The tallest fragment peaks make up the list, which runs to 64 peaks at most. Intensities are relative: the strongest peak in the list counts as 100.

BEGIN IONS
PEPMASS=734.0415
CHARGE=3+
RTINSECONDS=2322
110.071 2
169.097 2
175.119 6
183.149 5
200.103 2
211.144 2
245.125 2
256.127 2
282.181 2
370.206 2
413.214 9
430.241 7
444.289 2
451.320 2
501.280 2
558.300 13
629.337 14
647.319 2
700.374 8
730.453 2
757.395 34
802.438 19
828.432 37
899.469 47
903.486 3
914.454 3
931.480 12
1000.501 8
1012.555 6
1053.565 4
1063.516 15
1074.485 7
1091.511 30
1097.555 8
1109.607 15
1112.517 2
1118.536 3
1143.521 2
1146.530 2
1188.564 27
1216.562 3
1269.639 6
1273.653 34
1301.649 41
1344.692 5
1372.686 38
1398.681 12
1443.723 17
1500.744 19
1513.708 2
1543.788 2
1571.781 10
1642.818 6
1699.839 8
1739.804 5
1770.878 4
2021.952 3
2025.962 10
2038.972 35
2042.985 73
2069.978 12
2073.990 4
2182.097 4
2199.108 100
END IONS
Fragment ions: 169.097 int(AP), 175.119 y1, 183.149 int(PI-CO), 200.103 int(AAG), 211.144 int(PI), 245.125 y2-NH3, 256.127 int(PAS), 282.181 int(PIA), 413.214 y4-NH3, 430.241 y4, 501.280 y5, 558.300 y6, 629.337 y7, 700.374 y8, 757.395 y9, 802.438 b4, 828.432 y10, 899.469 y11, 903.486 a5, 914.454 b5-NH3, 931.480 b5, 1012.555 y12, 1063.516 a6, 1074.485 b6-NH3, 1091.511 b6, 1109.607 y13, 1188.564 b7, 1269.639 y14, 1273.653 a8, 1301.649 b8, 1344.692 a9, 1372.686 b9, 1398.681 y15, 1443.723 b10, 1500.744 b11, 1513.708 y16, 1543.788 a12, 1571.781 b12, 1642.818 b13, 1699.839 b14, 1739.804 y18, 1770.878 b15
Proposed sequence: (+304.21)-RPEDEC(+57.02)PIAAGAAGAPASR
Est. probability: 99%
Explained intensity: 66%
Bond coverage: 15 of 18
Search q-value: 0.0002
Taxon: Rattus norvegicus
Precursor neutral mass: 2199.103 Da
Stretches of unproven order: P2-E3, P16-S18

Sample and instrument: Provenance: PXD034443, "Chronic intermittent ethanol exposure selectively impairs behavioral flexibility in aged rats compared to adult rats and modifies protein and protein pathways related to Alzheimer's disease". Species: Rattus norvegicus. Sample conditions: material: hippocampus; time: young adult (8 weeks old at start); tmt mix: ethanol gavage and water gavage rats; fraction: 11. Proteins were digested with trypsin. For these measurements the instrument was Q Exactive HF.